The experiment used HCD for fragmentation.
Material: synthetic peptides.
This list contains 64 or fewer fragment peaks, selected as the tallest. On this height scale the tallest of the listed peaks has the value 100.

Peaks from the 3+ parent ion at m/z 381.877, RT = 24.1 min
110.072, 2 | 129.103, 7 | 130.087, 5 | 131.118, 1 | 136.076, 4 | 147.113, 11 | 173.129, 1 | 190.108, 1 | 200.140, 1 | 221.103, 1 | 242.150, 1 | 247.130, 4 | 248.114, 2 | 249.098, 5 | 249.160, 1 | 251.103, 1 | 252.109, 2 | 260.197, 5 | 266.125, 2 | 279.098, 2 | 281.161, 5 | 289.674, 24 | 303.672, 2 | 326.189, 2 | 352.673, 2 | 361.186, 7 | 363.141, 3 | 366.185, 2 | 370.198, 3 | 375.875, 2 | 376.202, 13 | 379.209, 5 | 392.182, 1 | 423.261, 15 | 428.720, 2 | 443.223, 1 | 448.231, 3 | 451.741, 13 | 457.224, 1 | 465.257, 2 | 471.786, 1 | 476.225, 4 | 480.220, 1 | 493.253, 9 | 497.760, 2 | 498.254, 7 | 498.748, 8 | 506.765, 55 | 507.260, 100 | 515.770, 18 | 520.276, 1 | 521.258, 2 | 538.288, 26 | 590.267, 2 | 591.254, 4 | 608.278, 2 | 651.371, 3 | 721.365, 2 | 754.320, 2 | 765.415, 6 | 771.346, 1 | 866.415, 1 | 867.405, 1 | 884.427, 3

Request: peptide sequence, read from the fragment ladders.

Precursor at m/z 381.877 and 3+, hence neutral mass 1142.609 Da.

y ions in order from the C-terminus, measured from water plus a proton (19.018):
y1 147.113: +128.095 = K
y2 260.197: +113.084 = L/I
y3 423.261: +163.064 = Y
y4 538.288: +115.027 = D
y5 651.371: +113.083 = L/I
y6 765.415: +114.044 = N
Gap between the last y ion and the whole peptide (MH+): 378.20 = an unassigned stretch

For the b series, read from the N-terminus and start from a proton (1.007):
b2 242.150: +241.143 = a gap that could be L/I + Q
b3 379.209: +137.059 = H
b4 493.253: +114.044 = N
b6 721.365: +228.112 = a gap that could be D + L/I, or E + V, or M + P
b7 884.427: +163.062 = Y
Going from the last b ion to the whole peptide (MH+ minus water): 241.18 = a gap that could be K + L/I

What the steps support is [241.143]HNLDYLK; they leave the rest open. L is written for L/I.

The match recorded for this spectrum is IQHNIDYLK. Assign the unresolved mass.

IQ accounts for the 241.143 gap (calc. 241.143).
Peptide mass: 1142.608 Da (calculated).

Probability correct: 0.99
Interpreted peaks:
* 110.072 = imm H
* 129.103 = y1-H2O
* 130.087 = y1-NH3
* 136.076 = imm Y
* 147.113 = y1
* 190.108 = b3^2+
* 242.150 = b2
* 247.130 = b4^2+
* 251.103 = internal-DY-CO
* 252.109 = internal-HN
* 260.197 = y2
* 266.125 = internal-QH
* 279.098 = internal-DY
* 303.672 = b5^2+
* 326.189 = y5^2+
* 352.673 = b6-NH3^2+
* 361.186 = b6^2+
* 375.875 = parent-H2O^3+
* 376.202 = parent-NH3^3+
* 379.209 = b3
* 392.182 = internal-IDY
* 423.261 = y3
* 443.223 = y7-NH3^2+
* 451.741 = y7^2+
* 465.257 = a4
* 476.225 = b4-NH3
* 480.220 = internal-HNID
* 493.253 = b4
* 506.765 = y8-H2O^2+
* 507.260 = y8-NH3^2+
* 515.770 = y8^2+
* 520.276 = y4-H2O
* 521.258 = y4-NH3
* 538.288 = y4
* 651.371 = y5
* 721.365 = b6
* 765.415 = y6
* 866.415 = b7-H2O
* 867.405 = b7-NH3
* 884.427 = b7